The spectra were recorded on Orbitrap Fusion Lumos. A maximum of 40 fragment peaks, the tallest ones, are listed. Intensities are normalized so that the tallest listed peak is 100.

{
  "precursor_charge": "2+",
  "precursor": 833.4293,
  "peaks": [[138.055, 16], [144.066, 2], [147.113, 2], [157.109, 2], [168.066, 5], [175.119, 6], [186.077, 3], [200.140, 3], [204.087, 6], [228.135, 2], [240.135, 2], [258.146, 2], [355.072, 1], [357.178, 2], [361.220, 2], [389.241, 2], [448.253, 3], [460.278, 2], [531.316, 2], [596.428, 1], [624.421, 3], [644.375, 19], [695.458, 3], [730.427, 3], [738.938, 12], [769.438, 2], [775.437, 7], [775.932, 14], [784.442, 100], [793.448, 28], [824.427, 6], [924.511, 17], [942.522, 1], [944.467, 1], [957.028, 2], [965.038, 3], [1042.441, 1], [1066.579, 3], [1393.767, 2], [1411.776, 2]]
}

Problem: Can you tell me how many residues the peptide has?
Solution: 14 residues in total.

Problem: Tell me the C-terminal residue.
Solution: It is arginine (R).

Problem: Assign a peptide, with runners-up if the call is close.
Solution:
1) RQILIAC(+57.02)S(+79.97)PVSSVR, 99%

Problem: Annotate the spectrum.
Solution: 157.109: y_1-H2O; 175.119: y_1; 361.220: y_3; 448.253: y_4; 596.428: a_5; 624.421: b_5; 644.375: y_6; 695.458: b_6; 784.442: precursor-H3PO4 2+; 824.427: precursor-H2O 2+; 924.511: b_8-H3PO4; 944.467: y_9-H3PO4; 1042.441: y_9; 1393.767: b_13-H3PO4; 1411.776: y_13-H3PO4

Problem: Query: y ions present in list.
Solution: y1, y3, y4, y6 and y9.

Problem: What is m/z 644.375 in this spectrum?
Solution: You are looking at y_6 at m/z 644.375, which corresponds to the last 6 residues (PVSSVR), charge 1+.